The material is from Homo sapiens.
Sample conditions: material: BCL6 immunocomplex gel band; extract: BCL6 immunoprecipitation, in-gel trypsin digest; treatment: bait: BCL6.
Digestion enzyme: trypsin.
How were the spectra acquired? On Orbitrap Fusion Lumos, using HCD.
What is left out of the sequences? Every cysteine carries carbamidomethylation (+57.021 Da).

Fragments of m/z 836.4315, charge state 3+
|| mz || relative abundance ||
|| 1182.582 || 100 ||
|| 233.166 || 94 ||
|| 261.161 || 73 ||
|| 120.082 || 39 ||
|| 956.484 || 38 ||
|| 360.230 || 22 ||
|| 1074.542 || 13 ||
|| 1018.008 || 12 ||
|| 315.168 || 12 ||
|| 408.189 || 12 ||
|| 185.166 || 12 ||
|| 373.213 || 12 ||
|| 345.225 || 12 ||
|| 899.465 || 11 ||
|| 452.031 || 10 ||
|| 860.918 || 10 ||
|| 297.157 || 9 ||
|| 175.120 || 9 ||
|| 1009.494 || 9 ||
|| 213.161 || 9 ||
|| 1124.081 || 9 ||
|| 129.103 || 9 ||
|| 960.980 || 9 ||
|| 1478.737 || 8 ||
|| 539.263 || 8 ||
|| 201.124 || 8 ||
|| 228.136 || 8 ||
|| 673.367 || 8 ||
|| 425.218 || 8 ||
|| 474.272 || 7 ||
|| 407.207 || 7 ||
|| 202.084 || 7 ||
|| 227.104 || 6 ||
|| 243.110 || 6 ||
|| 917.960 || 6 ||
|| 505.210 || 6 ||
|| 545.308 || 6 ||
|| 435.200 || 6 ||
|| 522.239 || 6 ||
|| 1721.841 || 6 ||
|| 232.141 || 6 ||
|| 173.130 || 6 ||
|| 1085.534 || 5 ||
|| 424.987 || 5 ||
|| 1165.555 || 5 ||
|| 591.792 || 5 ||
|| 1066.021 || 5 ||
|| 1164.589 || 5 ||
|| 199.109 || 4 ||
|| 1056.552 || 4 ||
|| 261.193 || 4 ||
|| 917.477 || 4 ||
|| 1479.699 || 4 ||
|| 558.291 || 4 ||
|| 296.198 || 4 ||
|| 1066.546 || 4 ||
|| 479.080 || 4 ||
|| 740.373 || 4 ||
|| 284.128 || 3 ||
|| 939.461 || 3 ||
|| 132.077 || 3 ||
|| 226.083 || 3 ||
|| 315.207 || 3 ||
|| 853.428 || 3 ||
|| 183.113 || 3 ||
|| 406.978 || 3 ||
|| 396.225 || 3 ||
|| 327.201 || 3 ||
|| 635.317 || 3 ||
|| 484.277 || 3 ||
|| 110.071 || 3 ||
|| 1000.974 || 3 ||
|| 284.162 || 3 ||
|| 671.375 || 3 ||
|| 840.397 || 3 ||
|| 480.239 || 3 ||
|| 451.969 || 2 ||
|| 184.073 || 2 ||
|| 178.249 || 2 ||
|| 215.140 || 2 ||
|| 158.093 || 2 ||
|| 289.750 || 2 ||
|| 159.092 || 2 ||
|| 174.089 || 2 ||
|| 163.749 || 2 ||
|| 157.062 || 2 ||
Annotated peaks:
immonium F: 120.08
y1-NH3: 158.09
int(SL-CO): 173.13
int(NS-CO): 174.09
y1: 175.12
int(SL-H2O): 183.11
int(NS-H2O): 184.07
int(IV-CO): 185.17
int(PE-CO): 199.11
int(SL): 201.12
int(NS): 202.08
int(IV): 213.16
int(QN[Ammonia-loss]): 226.08
int(PE): 227.10
int(LN): 228.14
y2: 232.14
a2: 233.17
int(NQ): 243.11
b2: 261.16
int(PEG): 284.13
int(N[Ammonia-loss]AK): 297.16
int(LNS): 315.17
y3: 345.23
b3: 360.23
int(QN[Ammonia-loss]AK): 425.22
y4: 474.27
y5: 545.31
y11 2+: 591.79
y6: 673.37
y16 2+: 860.92
y8: 899.47
y9-NH3: 939.46
y9: 956.48
y18 2+: 960.98
y19-NH3 2+: 1009.49
y19 2+: 1018.01
y20-NH3 2+: 1066.02
y20 2+: 1074.54
y10: 1085.53
y21 2+: 1124.08
y11-NH3: 1165.56
y11: 1182.58
y14: 1478.74
Proposed peptides:
* FIVLNSLNQN[Ammonia-loss]AKPEGPEQAELGR - about even
* FIVLNSLN[Ammonia-loss]QNAKPEGPEQAELGR - less likely
The doubt is over which residue is modified.
Observed mass: 2506.273 Da